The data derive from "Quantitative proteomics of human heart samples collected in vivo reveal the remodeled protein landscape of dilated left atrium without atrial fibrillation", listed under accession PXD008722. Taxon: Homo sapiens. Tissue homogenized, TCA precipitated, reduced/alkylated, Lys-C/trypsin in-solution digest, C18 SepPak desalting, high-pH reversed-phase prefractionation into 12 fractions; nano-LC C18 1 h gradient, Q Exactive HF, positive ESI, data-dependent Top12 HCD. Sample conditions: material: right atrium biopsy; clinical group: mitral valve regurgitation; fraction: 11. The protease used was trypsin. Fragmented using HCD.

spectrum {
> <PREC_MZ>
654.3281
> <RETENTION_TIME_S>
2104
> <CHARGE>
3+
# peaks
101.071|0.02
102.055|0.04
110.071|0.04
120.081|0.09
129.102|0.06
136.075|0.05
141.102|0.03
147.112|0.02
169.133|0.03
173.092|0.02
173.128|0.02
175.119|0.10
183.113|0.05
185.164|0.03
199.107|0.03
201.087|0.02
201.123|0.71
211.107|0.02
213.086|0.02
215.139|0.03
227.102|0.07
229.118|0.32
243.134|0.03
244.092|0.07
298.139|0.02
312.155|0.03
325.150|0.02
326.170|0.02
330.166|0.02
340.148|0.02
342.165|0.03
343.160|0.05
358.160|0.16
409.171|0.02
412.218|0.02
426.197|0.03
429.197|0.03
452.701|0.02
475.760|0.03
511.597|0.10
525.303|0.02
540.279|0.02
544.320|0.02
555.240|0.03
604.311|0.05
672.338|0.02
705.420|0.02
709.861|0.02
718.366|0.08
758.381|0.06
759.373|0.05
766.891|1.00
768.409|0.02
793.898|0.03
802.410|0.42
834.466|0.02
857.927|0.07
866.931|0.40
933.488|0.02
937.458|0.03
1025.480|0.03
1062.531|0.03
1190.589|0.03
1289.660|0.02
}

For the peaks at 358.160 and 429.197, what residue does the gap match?
Here the gap is 71.037, a match for alanine (A) with its residue mass of 71.037.

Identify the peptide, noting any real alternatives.
DLEAPEVQESYRQQLR
Conf.: 0.99

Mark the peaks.
y12 2+ 766.89 | a2 201.12 | y13 2+ 802.41 | y14 2+ 866.93 | b2 229.12 | b3 358.16 | y1 175.12 | y11 2+ 718.37 | internal PE 227.10 | y14-H2O 2+ 857.93 | y12-NH3 2+ 758.38 | imm(Y) 136.08 | y9 2+ 604.31 | imm(E) 102.06 | internal LE-CO 215.14 | internal PE-CO 199.11 | internal LE 243.13 | b4 429.20 | y9-NH3 1190.59 | y8-NH3 1062.53 | y7 2+ 475.76 | y13-NH3 2+ 793.90 | y7-NH3 933.49 | internal EA 201.09 | internal PEV 326.17 | a3 330.17 | internal EAP 298.14 | b2-H2O 211.11 | internal EA-CO 173.09 | imm(Q) 101.07 | b3-H2O 340.15 | y4 544.32 | y10-NH3 1289.66 | y8 2+ 540.28

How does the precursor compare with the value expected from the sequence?
The calculated m/z comes out at 654.3289, for an error of -1.3 ppm.

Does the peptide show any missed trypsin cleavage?
Yes, 1; the enzyme did not cut after R12.

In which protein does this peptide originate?
Large proline-rich protein BAG6 (BAG6, P46379), residues 1088 to 1103.

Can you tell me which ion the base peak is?
That's y12 2+ at m/z 766.891, in other words the last 12 residues (PEVQESYRQQLR), charge 2+.